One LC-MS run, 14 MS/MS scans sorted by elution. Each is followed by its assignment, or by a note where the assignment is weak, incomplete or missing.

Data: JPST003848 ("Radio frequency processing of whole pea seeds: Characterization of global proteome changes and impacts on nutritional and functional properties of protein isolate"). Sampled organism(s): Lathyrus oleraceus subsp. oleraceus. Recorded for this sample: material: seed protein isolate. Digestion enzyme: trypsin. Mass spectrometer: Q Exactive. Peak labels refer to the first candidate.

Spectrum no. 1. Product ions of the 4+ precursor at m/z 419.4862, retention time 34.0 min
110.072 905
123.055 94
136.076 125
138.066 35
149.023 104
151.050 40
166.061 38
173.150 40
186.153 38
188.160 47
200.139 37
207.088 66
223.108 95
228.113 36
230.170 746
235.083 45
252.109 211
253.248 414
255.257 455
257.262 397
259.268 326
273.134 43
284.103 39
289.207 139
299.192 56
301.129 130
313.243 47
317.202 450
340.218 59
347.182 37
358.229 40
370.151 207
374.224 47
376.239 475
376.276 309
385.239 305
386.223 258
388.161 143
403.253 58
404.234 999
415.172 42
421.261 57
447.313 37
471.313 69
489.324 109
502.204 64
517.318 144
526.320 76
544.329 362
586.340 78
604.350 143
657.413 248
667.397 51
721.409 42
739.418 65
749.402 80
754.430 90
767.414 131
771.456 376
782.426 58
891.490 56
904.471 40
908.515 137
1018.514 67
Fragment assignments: 376.276 -> y1, 447.313 -> y2, 544.329 -> y3, 657.413 -> y4, 771.456 -> y5, 908.515 -> y6, 317.202 -> b1, 404.234 -> b2, 517.318 -> b3, 604.350 -> b4, 767.414 -> b5, 904.471 -> b6, 1018.514 -> b7, 526.320 -> y3-H2O, 754.430 -> y5-NH3, 891.490 -> y6-NH3, 386.223 -> b2-H2O, 586.340 -> b4-H2O, 749.402 -> b5-H2O, 289.207 -> a1, 376.239 -> a2, 489.324 -> a3, 739.418 -> a5, 252.109 -> int. HN, 273.134 -> int. YH-CO, 301.129 -> int. YH, 370.151 -> int. SYH-H2O, 388.161 -> int. SYH, 415.172 -> int. YHN, 502.204 -> int. SYHN, 110.072 -> immonium H, 136.076 -> immonium Y, 230.170 -> whole tag
Sequence: [+229.1629]-SSISYHNIN[-17.0265]AK[+229.1629] (75%)

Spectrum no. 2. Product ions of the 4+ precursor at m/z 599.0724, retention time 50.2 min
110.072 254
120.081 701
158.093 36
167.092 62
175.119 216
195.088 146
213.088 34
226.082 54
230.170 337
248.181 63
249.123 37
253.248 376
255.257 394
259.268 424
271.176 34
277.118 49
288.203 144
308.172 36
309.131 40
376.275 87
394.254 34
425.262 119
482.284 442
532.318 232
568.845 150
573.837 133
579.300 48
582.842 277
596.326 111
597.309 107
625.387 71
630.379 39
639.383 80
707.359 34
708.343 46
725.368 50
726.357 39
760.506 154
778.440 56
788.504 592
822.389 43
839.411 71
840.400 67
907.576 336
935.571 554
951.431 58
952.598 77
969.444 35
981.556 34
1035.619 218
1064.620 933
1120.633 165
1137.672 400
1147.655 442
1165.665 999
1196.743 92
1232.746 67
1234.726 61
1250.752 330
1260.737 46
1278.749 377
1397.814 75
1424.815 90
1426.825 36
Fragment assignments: 175.119 -> y1, 288.203 -> y2, 425.262 -> y3, 482.284 -> y4, 596.326 -> y5, 725.368 -> y6, 840.400 -> y7, 969.444 -> y8, 788.504 -> b3, 935.571 -> b4, 532.318 -> b5^2+, 582.842 -> b6^2+, 639.383 -> b7^2+, 158.093 -> y1-NH3, 271.176 -> y2-NH3, 579.300 -> y5-NH3, 707.359 -> y6-H2O, 708.343 -> y6-NH3, 822.389 -> y7-H2O, 951.431 -> y8-H2O, 1147.655 -> b6-NH3, 573.837 -> b6-H2O^2+, 1260.737 -> b7-NH3, 630.379 -> b7-H2O^2+, 760.506 -> a3, 907.576 -> a4, 167.092 -> int. GH-CO, 195.088 -> int. GH, 249.123 -> int. FE-CO, 277.118 -> int. FE, 308.172 -> int. GHI, 309.131 -> int. NGH, 110.072 -> immonium H, 120.081 -> immonium F, 230.170 -> whole tag
Sequence: [+229.1629]-SNK[+229.1629]FQTLFEN[+0.9840]ENGHIR (35%) or [+229.1629]-SNK[+229.1629]FQ[+0.9840]TLFENENGHIR (20%) or [+229.1629]-SNK[+229.1629]FQTLFENENGHIR via the M+1 peak (5%)

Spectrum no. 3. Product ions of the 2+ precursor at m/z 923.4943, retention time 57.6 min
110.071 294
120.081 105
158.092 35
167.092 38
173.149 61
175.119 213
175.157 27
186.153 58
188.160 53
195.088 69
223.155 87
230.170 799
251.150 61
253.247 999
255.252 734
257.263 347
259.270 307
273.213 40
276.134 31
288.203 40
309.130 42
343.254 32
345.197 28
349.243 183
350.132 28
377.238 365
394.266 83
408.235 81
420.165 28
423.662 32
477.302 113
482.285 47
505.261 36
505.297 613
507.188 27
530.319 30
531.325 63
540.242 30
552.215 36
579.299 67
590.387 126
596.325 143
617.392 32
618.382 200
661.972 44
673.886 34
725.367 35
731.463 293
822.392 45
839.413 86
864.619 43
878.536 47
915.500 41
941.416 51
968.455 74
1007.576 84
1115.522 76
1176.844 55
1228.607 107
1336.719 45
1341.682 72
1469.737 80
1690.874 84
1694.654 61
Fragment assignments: 175.119 -> y1, 288.203 -> y2, 482.285 -> y4, 596.325 -> y5, 725.367 -> y6, 839.413 -> y7, 968.455 -> y8, 1115.522 -> y9, 1228.607 -> y10, 1341.682 -> y11, 1469.737 -> y12, 377.238 -> b1, 505.297 -> b2, 618.382 -> b3, 731.463 -> b4, 878.536 -> b5, 1007.576 -> b6, 158.092 -> y1-NH3, 408.235 -> y3-NH3, 579.299 -> y5-NH3, 822.392 -> y7-NH3, 349.243 -> a1, 477.302 -> a2, 590.387 -> a3, 167.092 -> int. GH-CO, 195.088 -> int. GH, 223.155 -> int. HI-CO, 251.150 -> int. HI, 309.130 -> int. NGH, 110.071 -> immonium H, 120.081 -> immonium F, 230.170 -> whole tag
Sequence: [+229.1629]-FQLLFENENGHIR (75%)

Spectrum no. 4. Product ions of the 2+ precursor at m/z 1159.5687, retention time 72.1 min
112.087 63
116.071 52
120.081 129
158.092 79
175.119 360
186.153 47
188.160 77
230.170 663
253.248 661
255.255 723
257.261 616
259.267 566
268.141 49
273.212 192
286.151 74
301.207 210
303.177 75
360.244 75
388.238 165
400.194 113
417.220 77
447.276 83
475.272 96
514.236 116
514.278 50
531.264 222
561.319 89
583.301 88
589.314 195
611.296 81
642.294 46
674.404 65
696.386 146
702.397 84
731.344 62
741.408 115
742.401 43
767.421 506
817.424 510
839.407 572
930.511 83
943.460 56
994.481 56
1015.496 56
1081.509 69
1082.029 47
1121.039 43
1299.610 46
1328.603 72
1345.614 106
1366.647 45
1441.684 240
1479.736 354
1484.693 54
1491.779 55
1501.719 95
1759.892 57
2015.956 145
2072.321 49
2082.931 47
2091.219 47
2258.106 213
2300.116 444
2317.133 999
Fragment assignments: 175.119 -> y1, 303.177 -> y2, 417.220 -> y3, 531.264 -> y4, 731.344 -> y6, 1015.496 -> y9, 1366.647 -> y12, 1479.736 -> y13, 301.207 -> b1, 388.238 -> b2, 475.272 -> b3, 589.314 -> b4, 702.397 -> b5, 839.407 -> b6, 2015.956 -> b17, 158.092 -> y1-NH3, 286.151 -> y2-NH3, 400.194 -> y3-NH3, 514.236 -> y4-NH3, 642.294 -> y5-H2O, 273.212 -> a1, 360.244 -> a2, 447.276 -> a3, 561.319 -> a4, 674.404 -> a5, 112.087 -> immonium R-NH3, 120.081 -> immonium F, 230.170 -> whole tag
Sequence: [+229.1629]-ASSNLDLFGFGINAENNQR, carrying a sodium ion in place of a proton (+21.982 Da) at an undetermined site (90%)
Organism: Pisum sativum

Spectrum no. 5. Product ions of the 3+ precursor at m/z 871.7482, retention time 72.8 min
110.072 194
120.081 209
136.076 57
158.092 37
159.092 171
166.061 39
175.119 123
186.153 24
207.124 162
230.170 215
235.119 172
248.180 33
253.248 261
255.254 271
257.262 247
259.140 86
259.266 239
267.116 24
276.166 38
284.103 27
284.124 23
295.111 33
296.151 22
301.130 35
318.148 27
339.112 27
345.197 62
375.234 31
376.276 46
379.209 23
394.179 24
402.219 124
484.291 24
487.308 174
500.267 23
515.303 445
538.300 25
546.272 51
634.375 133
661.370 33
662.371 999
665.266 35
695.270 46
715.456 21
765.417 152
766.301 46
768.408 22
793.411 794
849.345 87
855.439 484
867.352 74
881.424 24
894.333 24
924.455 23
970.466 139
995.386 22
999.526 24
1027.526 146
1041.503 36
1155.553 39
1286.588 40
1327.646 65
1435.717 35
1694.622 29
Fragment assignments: 175.119 -> y1, 276.166 -> y2, 375.234 -> y3, 538.300 -> y4, 768.408 -> y6, 855.439 -> y7, 970.466 -> y8, 1041.503 -> y9, 1155.553 -> y10, 1286.588 -> y11, 345.197 -> b1, 402.219 -> b2, 515.303 -> b3, 662.371 -> b4, 793.411 -> b5, 1027.526 -> b7, 1327.646 -> b9, 158.092 -> y1-NH3, 259.140 -> y2-NH3, 487.308 -> a3, 634.375 -> a4, 765.417 -> a5, 999.526 -> a7, 207.124 -> int. PH-CO, 235.119 -> int. PH, 267.116 -> int. MY-CO, 295.111 -> int. MY, 301.130 -> int. WN, 318.148 -> int. SVM, 394.179 -> int. VMY, 110.072 -> immonium H, 120.081 -> immonium F, 136.076 -> immonium Y, 159.092 -> immonium W, 230.170 -> whole tag
Sequence: [+229.1629]-DGIFMPHWNMNAN[+0.9840]SVMYVTR (99%)
Calculated monoisotopic mass: 2612.2177 Da
Share of listed intensity explained: 75%
Bonds covered: 16 of 19
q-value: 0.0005
Organism: Pisum sativum

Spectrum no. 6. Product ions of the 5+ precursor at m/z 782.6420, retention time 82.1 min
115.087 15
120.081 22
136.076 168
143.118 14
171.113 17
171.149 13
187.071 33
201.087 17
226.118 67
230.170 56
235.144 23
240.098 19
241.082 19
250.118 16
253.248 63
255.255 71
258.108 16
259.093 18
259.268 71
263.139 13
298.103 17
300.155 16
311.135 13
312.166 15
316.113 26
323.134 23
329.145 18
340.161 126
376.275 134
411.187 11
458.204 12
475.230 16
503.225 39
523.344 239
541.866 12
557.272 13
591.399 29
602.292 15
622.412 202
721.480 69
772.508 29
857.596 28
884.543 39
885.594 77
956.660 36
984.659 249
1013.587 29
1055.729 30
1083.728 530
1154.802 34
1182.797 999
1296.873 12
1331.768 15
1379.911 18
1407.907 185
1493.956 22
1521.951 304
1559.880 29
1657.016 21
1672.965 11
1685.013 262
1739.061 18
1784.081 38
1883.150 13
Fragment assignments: nothing assigned
Sequence: unidentified

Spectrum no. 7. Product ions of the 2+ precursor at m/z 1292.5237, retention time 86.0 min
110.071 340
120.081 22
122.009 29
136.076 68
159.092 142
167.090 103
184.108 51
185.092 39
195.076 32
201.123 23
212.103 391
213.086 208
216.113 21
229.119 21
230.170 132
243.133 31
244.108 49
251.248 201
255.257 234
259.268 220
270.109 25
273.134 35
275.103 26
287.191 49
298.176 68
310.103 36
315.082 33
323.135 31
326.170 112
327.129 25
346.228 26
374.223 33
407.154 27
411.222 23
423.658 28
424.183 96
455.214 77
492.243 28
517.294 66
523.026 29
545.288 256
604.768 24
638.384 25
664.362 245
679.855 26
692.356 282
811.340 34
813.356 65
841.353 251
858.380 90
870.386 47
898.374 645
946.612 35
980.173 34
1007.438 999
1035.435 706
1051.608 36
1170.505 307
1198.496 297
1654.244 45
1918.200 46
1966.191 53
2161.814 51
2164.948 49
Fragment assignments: 315.082 -> y2, 287.191 -> b1, 374.223 -> b2, 545.288 -> b4, 692.356 -> b5, 841.353 -> b6, 898.374 -> b7, 1035.435 -> b8, 1198.496 -> b9, 811.340 -> b13^2+, 346.228 -> a2, 517.294 -> a4, 664.362 -> a5, 813.356 -> a6, 1007.438 -> a8, 1170.505 -> a9, 184.108 -> int. PN-CO, 185.092 -> int. PD-CO, 201.123 -> int. DI-CO, 212.103 -> int. PN, 213.086 -> int. PD, 216.113 -> int. GW-CO, 229.119 -> int. DI, 243.133 -> int. IE, 244.108 -> int. GW, 326.170 -> int. PDI, 327.129 -> int. NPD, 424.183 -> int. PNPD, 455.214 -> int. PDIE, 110.071 -> immonium H, 120.081 -> immonium F, 136.076 -> immonium Y, 159.092 -> immonium W, 230.170 -> whole tag
Sequence: [+229.1629]-GSGNFC[+45.9877]GHYPNPDIEYGWC[+45.9877]F (90%)

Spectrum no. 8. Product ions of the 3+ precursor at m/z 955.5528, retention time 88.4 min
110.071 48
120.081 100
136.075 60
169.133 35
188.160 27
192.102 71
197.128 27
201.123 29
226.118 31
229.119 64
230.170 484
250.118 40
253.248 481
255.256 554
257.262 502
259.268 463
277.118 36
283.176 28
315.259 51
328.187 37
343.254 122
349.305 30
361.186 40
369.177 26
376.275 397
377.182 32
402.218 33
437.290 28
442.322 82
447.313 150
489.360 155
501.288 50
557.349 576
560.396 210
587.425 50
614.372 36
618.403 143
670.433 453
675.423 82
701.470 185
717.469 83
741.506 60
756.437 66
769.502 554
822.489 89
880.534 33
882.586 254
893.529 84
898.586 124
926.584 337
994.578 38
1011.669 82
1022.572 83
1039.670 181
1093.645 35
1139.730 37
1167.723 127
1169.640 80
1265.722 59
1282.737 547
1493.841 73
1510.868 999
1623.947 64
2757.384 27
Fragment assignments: 376.275 -> y1, 489.360 -> y2, 618.403 -> y3, 717.469 -> y4, 880.534 -> y5, 994.578 -> y6, 1093.645 -> y7, 587.425 -> b1, 701.470 -> b2, 926.584 -> b4, 1039.670 -> b5, 1167.723 -> b6, 1510.868 -> b9, 1623.947 -> b10, 1265.722 -> b7-NH3, 1493.841 -> b9-NH3, 898.586 -> a4, 1011.669 -> a5, 1139.730 -> a6, 361.186 -> int. FVN, 377.182 -> int. VNY, 120.081 -> immonium F, 136.075 -> immonium Y, 230.170 -> whole tag
Sequence: [+229.1629]-K[+229.1629]NPQLQDLDIFVNYVEIK[+229.1629] via the M+1 peak (90%)
Calculated monoisotopic mass: 2862.6464 Da
Share of listed intensity explained: 39%
Bonds covered: 14 of 17

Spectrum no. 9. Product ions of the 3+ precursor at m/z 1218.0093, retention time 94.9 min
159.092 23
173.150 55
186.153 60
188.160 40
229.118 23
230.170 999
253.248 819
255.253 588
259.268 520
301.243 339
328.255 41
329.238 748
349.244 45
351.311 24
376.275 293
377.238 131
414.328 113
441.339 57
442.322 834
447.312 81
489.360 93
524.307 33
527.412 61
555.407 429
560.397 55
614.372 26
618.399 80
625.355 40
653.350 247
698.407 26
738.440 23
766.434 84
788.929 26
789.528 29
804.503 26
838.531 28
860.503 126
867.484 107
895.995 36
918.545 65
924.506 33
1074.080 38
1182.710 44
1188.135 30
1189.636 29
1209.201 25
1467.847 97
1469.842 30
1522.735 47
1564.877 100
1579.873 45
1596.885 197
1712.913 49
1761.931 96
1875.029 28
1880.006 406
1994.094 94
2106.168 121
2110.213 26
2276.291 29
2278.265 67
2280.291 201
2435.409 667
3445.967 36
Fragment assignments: 376.275 -> y1, 489.360 -> y2, 618.399 -> y3, 804.503 -> y5, 918.545 -> y6, 377.238 -> b1, 524.307 -> b2, 653.350 -> b3, 766.434 -> b4, 867.484 -> b5, 1564.877 -> b9, 895.995 -> b11^2+, 1074.080 -> b14^2+, 1188.135 -> b16^2+, 349.244 -> a1, 625.355 -> a3, 738.440 -> a4, 230.170 -> whole tag
Sequence: [+229.1629]-FFEITPEK[+229.1629]NPQ[+0.9840]LQDLDIFVNSVEIK[+229.1629] (75%) or [+229.1629]-FFEITPEK[+229.1629]NPQLQ[+0.9840]DLDIFVNSVEIK[+229.1629] (10%) or [+229.1629]-FFEITPEK[+229.1629]N[+0.9840]PQLQDLDIFVNSVEIK[+229.1629] (5%)
Too few site-determining ions to place the modification firmly.

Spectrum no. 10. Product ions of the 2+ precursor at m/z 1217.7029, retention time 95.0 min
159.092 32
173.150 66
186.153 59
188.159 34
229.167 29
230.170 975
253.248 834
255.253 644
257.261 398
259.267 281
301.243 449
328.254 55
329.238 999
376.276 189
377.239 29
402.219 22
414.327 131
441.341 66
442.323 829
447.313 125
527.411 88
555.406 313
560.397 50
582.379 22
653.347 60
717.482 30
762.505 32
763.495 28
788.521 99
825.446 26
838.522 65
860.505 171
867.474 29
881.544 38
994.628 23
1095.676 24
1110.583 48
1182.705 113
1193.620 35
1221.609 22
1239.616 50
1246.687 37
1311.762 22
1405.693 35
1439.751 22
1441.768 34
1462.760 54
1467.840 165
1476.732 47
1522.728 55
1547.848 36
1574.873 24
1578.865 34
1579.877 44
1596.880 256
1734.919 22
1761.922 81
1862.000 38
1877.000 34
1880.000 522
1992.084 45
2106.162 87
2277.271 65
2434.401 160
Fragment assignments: nothing assigned
Sequence: not identified

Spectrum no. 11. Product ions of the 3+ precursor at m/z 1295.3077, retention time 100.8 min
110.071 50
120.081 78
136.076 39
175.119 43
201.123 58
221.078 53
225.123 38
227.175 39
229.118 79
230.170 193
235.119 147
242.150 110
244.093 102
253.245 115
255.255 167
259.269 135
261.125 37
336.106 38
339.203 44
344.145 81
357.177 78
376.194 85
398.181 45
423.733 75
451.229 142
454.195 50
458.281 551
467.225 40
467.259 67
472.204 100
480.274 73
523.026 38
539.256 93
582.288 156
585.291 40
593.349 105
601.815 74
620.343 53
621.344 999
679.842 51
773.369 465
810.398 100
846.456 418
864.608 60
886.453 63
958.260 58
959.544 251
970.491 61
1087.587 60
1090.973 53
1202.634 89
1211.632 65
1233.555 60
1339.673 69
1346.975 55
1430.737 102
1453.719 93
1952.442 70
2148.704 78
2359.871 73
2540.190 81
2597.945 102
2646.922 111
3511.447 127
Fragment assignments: 175.119 -> y1, 376.194 -> y3, 539.256 -> y4, 773.369 -> y6, 886.453 -> y7, 458.281 -> b1, 621.344 -> b2, 846.456 -> b4, 423.733 -> b4^2+, 959.544 -> b5, 480.274 -> b5^2+, 1202.634 -> b7, 601.815 -> b7^2+, 1430.737 -> b9, 261.125 -> y4-H2O^2+, 1339.673 -> y12-CH4SO, 1453.719 -> y13-CH4SO, 593.349 -> a2, 201.123 -> int. DL-CO, 229.118 -> int. DL, 235.119 -> int. PH, 242.150 -> int. QL, 244.093 -> int. QD, 336.106 -> int. VSC[+45.9877], 339.203 -> int. PQL, 344.145 -> int. DLD, 357.177 -> int. LQD, 398.181 -> int. PHY, 467.259 -> int. PQLQ, 472.204 -> int. QDLD, 582.288 -> int. PQLQD, 110.071 -> immonium H, 120.081 -> immonium F, 136.076 -> immonium Y, 230.170 -> whole tag
Sequence: [+229.1629]-K[+100.0160]YPQLQDLDLFVSC[+45.9877]VEINEGALM[+15.9949]LPHYNSR (40%)

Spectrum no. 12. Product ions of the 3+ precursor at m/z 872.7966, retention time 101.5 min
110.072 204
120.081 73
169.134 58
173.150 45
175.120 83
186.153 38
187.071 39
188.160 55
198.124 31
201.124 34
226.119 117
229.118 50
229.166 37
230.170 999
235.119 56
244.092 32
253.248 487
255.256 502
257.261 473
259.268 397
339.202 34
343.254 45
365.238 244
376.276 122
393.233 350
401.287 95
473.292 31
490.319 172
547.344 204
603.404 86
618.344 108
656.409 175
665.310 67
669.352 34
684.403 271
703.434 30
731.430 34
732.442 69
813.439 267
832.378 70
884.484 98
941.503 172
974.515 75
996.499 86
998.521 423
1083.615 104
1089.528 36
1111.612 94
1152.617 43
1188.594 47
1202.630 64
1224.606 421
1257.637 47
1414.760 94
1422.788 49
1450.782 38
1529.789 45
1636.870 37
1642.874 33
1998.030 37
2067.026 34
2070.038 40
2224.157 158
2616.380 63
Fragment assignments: nothing assigned
Sequence: no reliable match

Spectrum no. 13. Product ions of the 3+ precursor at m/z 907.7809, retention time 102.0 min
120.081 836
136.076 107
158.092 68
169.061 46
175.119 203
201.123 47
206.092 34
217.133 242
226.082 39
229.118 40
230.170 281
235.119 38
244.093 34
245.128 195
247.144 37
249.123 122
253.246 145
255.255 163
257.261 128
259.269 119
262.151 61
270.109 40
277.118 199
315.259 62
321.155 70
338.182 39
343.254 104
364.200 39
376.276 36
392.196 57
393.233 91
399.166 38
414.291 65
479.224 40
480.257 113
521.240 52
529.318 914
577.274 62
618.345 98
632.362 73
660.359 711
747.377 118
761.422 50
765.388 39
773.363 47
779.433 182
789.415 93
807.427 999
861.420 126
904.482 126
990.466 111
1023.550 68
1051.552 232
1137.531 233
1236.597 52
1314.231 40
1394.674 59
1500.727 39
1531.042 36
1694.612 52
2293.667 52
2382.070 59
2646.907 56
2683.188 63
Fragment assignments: 175.119 -> y1, 338.182 -> y2, 480.257 -> y4, 577.274 -> y5, 747.377 -> y7, 861.420 -> y8, 990.466 -> y9, 1137.531 -> y10, 1236.597 -> y11, 1394.674 -> y13, 343.254 -> b1, 414.291 -> b2, 529.318 -> b3, 660.359 -> b4, 807.427 -> b5, 904.482 -> b6, 1051.552 -> b7, 158.092 -> y1-NH3, 321.155 -> y2-NH3, 392.196 -> y3-NH3, 789.415 -> b5-H2O, 315.259 -> a1, 632.362 -> a4, 779.433 -> a5, 1023.550 -> a7, 169.061 -> int. D[-18.0106]A, 201.123 -> int. TV, 217.133 -> int. FP-CO, 226.082 -> int. EN-H2O, 244.093 -> int. EN, 245.128 -> int. FP, 247.144 -> int. VF, 249.123 -> int. FE-CO, 277.118 -> int. FE, 521.240 -> int. PFFE, 120.081 -> immonium F, 136.076 -> immonium Y, 230.170 -> whole tag
Sequence: [+229.1629]-IADMFPFFEGTVFENGID[-18.0106]AAYR (90%)
Calculated monoisotopic mass: 2720.3148 Da
Share of listed intensity explained: 81%
Bonds covered: 17 of 21
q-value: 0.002

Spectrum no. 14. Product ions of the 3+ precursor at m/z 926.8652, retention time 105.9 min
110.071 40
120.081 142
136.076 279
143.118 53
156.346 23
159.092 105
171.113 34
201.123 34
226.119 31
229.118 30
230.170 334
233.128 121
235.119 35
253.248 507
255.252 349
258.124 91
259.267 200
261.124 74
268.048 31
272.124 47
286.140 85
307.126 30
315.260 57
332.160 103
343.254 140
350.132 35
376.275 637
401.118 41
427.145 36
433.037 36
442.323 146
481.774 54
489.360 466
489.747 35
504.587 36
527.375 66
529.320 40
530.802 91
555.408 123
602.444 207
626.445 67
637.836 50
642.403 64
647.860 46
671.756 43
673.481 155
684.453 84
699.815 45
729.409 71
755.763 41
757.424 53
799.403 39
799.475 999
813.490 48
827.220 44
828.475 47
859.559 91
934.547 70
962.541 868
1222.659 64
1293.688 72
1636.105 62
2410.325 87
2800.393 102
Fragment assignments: nothing assigned
Sequence: no confident match